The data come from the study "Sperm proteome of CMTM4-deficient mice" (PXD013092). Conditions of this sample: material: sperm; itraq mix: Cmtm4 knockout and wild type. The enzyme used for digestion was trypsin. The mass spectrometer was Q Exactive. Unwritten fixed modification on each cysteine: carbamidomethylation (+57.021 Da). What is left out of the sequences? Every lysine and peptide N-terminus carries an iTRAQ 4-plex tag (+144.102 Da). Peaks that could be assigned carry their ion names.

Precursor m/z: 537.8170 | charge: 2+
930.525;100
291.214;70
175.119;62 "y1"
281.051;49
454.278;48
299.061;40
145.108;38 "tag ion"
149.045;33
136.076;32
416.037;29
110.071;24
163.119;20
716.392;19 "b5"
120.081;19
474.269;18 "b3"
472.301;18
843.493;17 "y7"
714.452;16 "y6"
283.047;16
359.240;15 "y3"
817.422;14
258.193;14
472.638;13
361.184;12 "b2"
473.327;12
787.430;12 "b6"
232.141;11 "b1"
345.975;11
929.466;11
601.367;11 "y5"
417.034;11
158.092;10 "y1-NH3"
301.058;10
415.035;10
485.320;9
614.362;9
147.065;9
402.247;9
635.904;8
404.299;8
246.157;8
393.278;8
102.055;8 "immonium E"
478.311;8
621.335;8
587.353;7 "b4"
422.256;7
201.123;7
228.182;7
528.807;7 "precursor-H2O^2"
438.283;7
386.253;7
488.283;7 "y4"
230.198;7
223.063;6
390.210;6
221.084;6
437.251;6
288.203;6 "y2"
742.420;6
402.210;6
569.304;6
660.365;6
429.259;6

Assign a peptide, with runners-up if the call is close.
SELIEAIR, firm, 99%

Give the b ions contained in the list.
b1, b2, b3, b4, b5 and b6.